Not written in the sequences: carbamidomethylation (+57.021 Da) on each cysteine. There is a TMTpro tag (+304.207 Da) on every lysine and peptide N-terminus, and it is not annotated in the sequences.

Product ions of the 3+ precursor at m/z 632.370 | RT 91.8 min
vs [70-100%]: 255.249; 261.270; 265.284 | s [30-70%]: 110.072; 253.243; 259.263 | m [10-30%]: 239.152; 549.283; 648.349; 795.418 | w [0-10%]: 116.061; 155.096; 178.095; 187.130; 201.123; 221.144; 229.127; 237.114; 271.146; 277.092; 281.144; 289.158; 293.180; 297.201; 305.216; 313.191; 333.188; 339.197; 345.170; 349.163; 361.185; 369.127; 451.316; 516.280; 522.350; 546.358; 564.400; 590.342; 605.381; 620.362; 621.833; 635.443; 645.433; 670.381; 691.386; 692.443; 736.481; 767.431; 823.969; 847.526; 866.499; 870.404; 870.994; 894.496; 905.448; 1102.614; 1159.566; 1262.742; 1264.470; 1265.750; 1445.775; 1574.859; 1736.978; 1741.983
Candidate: EDVFVHQTAIK 0.99
Chemical formula: C74[13C]14H141N17[15N]4O24 | Monoisotopic mass: 1894.0809 Da | Share of listed intensity explained: 18% | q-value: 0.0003 | Stretches of unproven order: E1-D2
Annotation:
451.316 y1 +K
564.400 y2 +I
635.443 y3 +A
736.481 y4 +T
549.283 b2 +ED
648.349 b3 +V
795.418 b4 +F
894.496 b5 +V
516.280 b6++ +H
847.526 y5-NH3
621.833 b8-H2O++
620.362 a3
110.072 immonium H
305.216 intact tag

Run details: Taxon: Cricetulus griseus. Sample conditions: run type: fraction series; strain: CHO-K1 GS; material: cells; extract: tryptic peptides, high pH reversed-phase fraction; fraction: fraction 2. Enzyme: trypsin. The mass spectrometer used for acquisition was timsTOF Pro.